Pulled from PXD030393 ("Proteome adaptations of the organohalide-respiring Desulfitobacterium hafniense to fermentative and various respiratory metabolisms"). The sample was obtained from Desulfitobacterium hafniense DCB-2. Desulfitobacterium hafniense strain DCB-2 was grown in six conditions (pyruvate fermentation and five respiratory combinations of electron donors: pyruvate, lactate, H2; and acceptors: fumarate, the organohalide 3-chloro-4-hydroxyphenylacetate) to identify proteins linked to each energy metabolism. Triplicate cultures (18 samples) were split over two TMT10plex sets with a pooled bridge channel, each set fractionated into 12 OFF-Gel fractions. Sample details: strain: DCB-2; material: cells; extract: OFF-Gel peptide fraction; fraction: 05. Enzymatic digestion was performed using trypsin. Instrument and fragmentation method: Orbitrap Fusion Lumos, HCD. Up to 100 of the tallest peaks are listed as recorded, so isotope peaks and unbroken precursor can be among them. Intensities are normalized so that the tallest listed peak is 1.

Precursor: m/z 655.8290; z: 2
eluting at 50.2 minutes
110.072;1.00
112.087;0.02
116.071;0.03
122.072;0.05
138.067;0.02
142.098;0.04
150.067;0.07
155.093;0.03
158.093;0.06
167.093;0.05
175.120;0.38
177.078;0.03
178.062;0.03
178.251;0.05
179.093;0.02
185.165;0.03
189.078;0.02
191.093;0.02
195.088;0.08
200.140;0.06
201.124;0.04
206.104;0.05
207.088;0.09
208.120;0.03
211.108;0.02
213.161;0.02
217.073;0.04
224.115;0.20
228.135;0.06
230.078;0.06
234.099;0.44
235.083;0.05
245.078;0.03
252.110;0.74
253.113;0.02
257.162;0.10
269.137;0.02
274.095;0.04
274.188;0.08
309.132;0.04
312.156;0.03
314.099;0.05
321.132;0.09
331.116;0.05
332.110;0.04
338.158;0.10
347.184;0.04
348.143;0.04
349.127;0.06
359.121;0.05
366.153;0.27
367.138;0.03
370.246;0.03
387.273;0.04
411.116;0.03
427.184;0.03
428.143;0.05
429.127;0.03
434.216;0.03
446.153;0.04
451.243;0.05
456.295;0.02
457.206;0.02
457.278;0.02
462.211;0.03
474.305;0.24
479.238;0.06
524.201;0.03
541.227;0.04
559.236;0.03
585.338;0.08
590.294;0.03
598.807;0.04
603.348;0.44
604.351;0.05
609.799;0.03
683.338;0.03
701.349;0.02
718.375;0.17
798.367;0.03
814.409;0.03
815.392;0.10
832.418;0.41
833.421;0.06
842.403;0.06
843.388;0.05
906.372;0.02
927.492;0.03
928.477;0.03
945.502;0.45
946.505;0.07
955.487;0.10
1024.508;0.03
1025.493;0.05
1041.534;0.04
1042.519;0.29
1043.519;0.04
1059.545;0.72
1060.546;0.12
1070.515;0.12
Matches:
- GGHNLNDESLVR 99%
Chemical formula: C53H87N19O20; Theoretical neutral mass: 1309.6375 Da; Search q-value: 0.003; Protein: Urocanate reductase (Dhaf_4309, B8FUP4); Protein positions: 116-127; Organism: Desulfitobacterium hafniense; Observed mass: 1309.643 Da
Assignments: 110.072 imm(H); 112.087 imm(R-NH3); 158.093 y1-NH3; 167.093 int GH-CO; 175.120 y1; 185.165 int LV-CO; 195.088 int GH; 200.140 int NL-CO; 201.124 int SL; 213.161 int LV; 224.115 a3; 228.135 int NL; 230.078 int ND; 234.099 b3-H2O; 245.078 int DE; 252.110 b3; 253.113 b3 13C; 257.162 y2-NH3; 274.188 y2; 309.132 int GHN; 314.099 int DES-H2O; 332.110 int DES; 338.158 a4; 348.143 b4-H2O; 349.127 b4-NH3; 359.121 int NDE; 366.153 b4; 370.246 y3-NH3; 387.273 y3; 446.153 int NDES; 451.243 a5; 456.295 y4-H2O; 457.206 int NLND; 457.278 y4-NH3; 462.211 b5-NH3; 474.305 y4; 479.238 b5; 585.338 y5-H2O; 590.294 y10-NH3^2+; 598.807 y10^2+; 603.348 y5; 604.351 y5 13C; 701.349 y6-NH3; 718.375 y6; 814.409 y7-H2O; 815.392 y7-NH3; 832.418 y7; 833.421 y7 13C; 906.372 b9-H2O; 927.492 y8-H2O; 928.477 y8-NH3; 945.502 y8; 946.505 y8 13C; 1041.534 y9-H2O; 1042.519 y9-NH3; 1043.519 y9-NH3 13C; 1059.545 y9; 1060.546 y9 13C